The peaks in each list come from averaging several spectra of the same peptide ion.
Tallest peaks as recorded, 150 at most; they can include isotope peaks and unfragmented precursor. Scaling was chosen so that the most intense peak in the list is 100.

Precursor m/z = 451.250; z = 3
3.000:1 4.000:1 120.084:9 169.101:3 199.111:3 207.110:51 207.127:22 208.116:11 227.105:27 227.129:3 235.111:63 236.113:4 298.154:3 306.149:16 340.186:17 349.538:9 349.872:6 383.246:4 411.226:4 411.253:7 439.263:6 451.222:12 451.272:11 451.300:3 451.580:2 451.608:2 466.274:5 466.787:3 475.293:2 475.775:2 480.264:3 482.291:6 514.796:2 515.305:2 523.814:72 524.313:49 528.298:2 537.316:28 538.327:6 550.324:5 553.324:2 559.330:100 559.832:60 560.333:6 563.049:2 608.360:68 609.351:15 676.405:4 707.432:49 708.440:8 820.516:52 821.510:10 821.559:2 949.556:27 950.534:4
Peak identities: 537.316 is y(4), 608.360 is y(5), 707.432 is y(6), 820.516 is y(7), 949.556 is y(8), 523.814 is y(9)++, 349.538 is y(9)+++, 559.330 is y(10)++, 235.111 is b(2), 306.149 is b(3), 466.274 is y(8)-H2O++, 514.796 is y(9)-H2O++, 515.305 is y(9)-NH3++, 550.324 is y(10)-H2O++, 169.101 is internal-AP, 199.111 is internal-PE-CO, 227.105 is internal-PE, 340.186 is internal-PEL, 411.226 is internal-APEL, 439.263 is internal-PELV, 120.084 is imm F, 236.113 is b(2) 13C, 349.872 is y(9)+++ 13C, 524.313 is y(9)++ 13C, 538.327 is y(4) 13C, 559.832 is y(10)++ 13C, 560.333 is y(10)++ 13C2, 708.440 is y(6) 13C, 821.510 is y(7) 13C
Potential peptides:
* SFAPELVASFKR (99%)
PTMs: none
Formula: C63H98N16O17
Explained intensity: 80%
Bond coverage: 7 of 11

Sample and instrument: Organism(s): Zea mays. Fragmentation by CID.